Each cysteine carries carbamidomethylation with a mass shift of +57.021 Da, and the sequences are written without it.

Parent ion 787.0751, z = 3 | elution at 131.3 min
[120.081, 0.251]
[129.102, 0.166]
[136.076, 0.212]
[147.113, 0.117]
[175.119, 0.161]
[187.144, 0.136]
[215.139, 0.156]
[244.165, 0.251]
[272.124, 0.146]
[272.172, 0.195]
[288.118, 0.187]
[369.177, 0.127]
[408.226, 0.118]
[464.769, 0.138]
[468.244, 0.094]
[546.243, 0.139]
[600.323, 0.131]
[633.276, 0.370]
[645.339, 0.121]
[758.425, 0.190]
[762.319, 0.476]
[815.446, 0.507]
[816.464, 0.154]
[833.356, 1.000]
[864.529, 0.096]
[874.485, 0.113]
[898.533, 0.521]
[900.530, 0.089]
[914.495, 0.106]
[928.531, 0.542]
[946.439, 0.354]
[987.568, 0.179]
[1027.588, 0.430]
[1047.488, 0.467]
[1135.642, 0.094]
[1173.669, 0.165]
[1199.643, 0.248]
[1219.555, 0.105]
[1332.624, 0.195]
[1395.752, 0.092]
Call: M(ox)REVLLGIVGDLTIAESNCPR, 0.99
PTMs: oxidation on M1 | Elemental formula: C99H171N29O33S2 | Calculated mass: 2358.2036 Da | Precursor mass error: -0.0 ppm | Share of listed intensity explained: 74% | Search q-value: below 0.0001 | From protein: Collagen alpha-3(VI) chain (Col6a3, E9PWQ3) | Organism: Mus musculus | Stretches of unproven order: M1-V4, G10-D11, N18-C19
Fragment assignments:
- 175.12: y1
- 187.14: int. LT-28
- 215.14: int. LT
- 272.12: int. VGD
- 272.17: y2
- 288.12: int. AES
- 408.23: b7^2
- 464.77: b8^2
- 546.24: y4
- 600.32: b11^2
- 633.28: y5
- 645.34: b5
- 758.43: b6
- 762.32: y6
- 815.45: b7
- 833.36: y7
- 864.53: b8-64
- 900.53: a8
- 914.50: y17^2
- 928.53: b8
- 946.44: y8
- 1027.59: b9
- 1047.49: y9
- 1135.64: b11-64
- 1199.64: b11
- 1332.62: y12
- 1395.75: b13-18

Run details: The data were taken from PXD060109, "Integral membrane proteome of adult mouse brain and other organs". Sample from Mus musculus. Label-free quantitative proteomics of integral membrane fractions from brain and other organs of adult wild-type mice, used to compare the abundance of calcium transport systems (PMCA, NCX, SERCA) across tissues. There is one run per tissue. Experimental condition: genotype: wild type; material: spleen; extract: integral membrane fraction (carbonate-extracted); time: adult. Peptides were generated by digestion with trypsin.